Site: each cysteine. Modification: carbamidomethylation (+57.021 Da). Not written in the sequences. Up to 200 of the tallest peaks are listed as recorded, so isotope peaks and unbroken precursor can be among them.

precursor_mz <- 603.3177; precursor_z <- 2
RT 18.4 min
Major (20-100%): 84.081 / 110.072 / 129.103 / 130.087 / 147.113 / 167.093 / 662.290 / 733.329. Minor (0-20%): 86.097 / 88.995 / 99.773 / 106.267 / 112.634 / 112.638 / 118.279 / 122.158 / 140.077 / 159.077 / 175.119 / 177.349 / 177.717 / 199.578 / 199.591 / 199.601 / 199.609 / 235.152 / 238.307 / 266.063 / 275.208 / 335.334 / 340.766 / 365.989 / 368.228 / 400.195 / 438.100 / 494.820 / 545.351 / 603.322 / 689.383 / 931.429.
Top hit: RGADFDAPTKK
Match confidence: firm, 99%
Not ruled out: none
Calculated mass: 1204.6200 Da | Error: +0.7 ppm | Bond coverage: 5 of 10 | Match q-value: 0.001 | Neutral mass: 1204.621 Da | Residues whose order the peaks leave open: R1-D4, F5-D6, P8-T9
Fragment ions: 84.081: immonium K-17 | 129.103: y1-18 | 130.087: y1-17 | 147.113: y1 | 275.208: y2 | 400.195: b4 | 603.322: precursor^2 | 662.290: b6 | 733.329: b7 | 931.429: b9

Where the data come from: Sample organism: Schistosoma mansoni. Digest: trypsin.